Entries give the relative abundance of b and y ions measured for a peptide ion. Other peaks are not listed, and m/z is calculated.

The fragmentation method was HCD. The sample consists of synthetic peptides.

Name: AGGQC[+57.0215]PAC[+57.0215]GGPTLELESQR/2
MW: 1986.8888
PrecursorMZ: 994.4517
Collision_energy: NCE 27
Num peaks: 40
129.066 13 b2
175.119 97 y1
186.087 59 b3
303.178 58 y2
314.146 188 b4
390.210 270 y3
474.177 443 b5
519.252 182 y4
536.785 5 y9²⁺
571.229 37 b6
632.336 243 y5
642.266 170 b7
673.822 25 y12²⁺
709.341 14 y13²⁺
757.867 525 y14²⁺
761.379 328 y6
802.297 171 b8
837.882 561 y15²⁺
859.319 69 b9
874.463 101 y7
901.912 27 y16²⁺
916.340 94 b10
930.422 105 y17²⁺
958.933 29 y18²⁺
975.511 18 y8
1013.393 7 b11
1072.563 259 y9
1114.440 29 b12
1129.585 215 y10
1186.606 527 y11
1227.525 81 b13
1346.637 313 y12
1356.567 66 b14
1417.674 77 y13
1469.651 40 b15
1514.727 999 y14
1598.694 52 b16
1674.757 88 y15
1685.726 14 b17
1813.784 18 b18

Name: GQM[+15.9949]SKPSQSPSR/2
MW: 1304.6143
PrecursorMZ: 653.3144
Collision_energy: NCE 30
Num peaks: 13
175.119 26 y1
186.087 169 b2
333.123 111 b3
359.204 74 y3
420.155 69 b4
446.236 88 y4
548.250 27 b5
560.774 152 y10²⁺
645.302 34 b6
758.379 999 y7
886.474 42 y8
973.506 197 y9
1120.542 35 y10

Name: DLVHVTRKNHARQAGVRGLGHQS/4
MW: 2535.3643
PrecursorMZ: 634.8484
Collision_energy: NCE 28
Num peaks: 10
106.050 51 y1
229.118 58 b2
234.108 143 y2
491.265 19 y10²⁺
658.360 26 y18³⁺
691.383 60 y19³⁺
737.069 123 y20³⁺
737.393 171 y14²⁺
768.428 999 b21³⁺
770.092 46 y21³⁺

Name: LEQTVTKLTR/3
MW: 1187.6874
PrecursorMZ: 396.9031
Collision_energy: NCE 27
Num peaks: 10
175.119 276 y1
243.134 255 b2
276.167 103 y2
389.251 197 y3
409.758 242 y7²⁺
473.788 416 y8²⁺
538.309 999 y9²⁺
618.393 350 y5
717.462 212 y6
818.509 188 y7

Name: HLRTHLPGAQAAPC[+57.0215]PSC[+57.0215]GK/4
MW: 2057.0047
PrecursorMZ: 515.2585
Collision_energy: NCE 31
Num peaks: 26
147.113 12 y1
204.129 7 b3²⁺
204.134 7 y2
251.150 27 b2
274.628 13 y5²⁺
304.844 7 b8³⁺
354.644 6 y6²⁺
364.165 51 y3
371.209 172 b10³⁺
379.725 42 b6²⁺
394.888 79 b11³⁺
403.170 447 y7²⁺
438.689 11 y8²⁺
451.197 44 y4
456.762 119 b8²⁺
492.280 398 b9²⁺
548.250 704 y5
556.310 999 b10²⁺
591.828 886 b11²⁺
627.347 307 b12²⁺
645.358 39 b5
708.280 127 y6
758.442 257 b6
805.333 736 y7
876.370 11 y8
983.553 30 b9

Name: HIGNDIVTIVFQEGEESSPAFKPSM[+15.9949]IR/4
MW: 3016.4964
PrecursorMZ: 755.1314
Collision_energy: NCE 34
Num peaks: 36
175.119 269 y1
251.150 213 b2
288.203 39 y2
325.666 161 b6²⁺
375.201 267 b7²⁺
425.725 415 b8²⁺
482.267 108 b9²⁺
483.266 54 y8²⁺
522.270 53 y4
531.792 609 y9²⁺
531.801 609 b10²⁺
537.242 512 b5
575.308 178 y10²⁺
618.824 156 y11²⁺
619.323 999 y5
650.326 742 b6
723.361 59 y19³⁺
733.886 91 b13²⁺
747.418 342 y6
747.867 80 y13²⁺
749.394 525 b7
776.377 846 y14²⁺
840.898 378 y15²⁺
850.442 591 b8
894.487 93 y7
904.928 218 y16²⁺
963.526 591 b9
965.524 161 y8
978.462 288 y17²⁺
978.471 288 b18²⁺
1027.996 117 y18²⁺
1062.576 750 y9
1062.594 750 b10
1149.609 113 y10
1209.663 94 b11
1236.641 66 y11

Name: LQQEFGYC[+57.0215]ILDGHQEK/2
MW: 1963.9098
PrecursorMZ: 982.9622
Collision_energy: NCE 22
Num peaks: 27
242.150 640 b2
276.155 149 y2
370.208 447 b3
404.214 379 y3
499.251 545 b4
541.273 170 y4
598.294 911 y5
646.320 286 b5
703.341 199 b6
713.321 590 y6
826.405 495 y7
862.391 999 y14²⁺
866.404 192 b7
909.909 191 b15²⁺
926.420 130 y15²⁺
939.489 183 y8
1026.435 124 b8
1099.520 615 y9
1139.519 120 b9
1252.603 264 b10
1262.583 273 y10
1319.605 916 y11
1367.630 219 b11
1466.673 582 y12
1561.710 171 b13
1595.716 292 y13
1723.774 261 y14

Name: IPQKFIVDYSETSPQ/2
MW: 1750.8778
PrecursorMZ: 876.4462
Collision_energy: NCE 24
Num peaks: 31
147.076 42 y1
211.144 6 b2
244.129 999 y2
331.161 145 y3
339.203 7 b3
432.209 26 y4
467.298 17 b4
561.251 13 y5
614.366 25 b5
648.284 30 y6
660.845 9 b11²⁺
711.369 13 b12²⁺
727.450 58 b6
754.885 22 b13²⁺
771.378 2 y13²⁺
803.412 8 b14²⁺
811.347 18 y7
819.904 49 y14²⁺
826.519 82 b7
926.374 18 y8
941.545 42 b8
1025.442 15 y9
1104.609 52 b9
1138.526 2 y10
1191.641 25 b10
1285.595 3 y11
1320.683 41 b11
1413.690 4 y12
1421.731 61 b12
1508.763 242 b13
1541.748 4 y13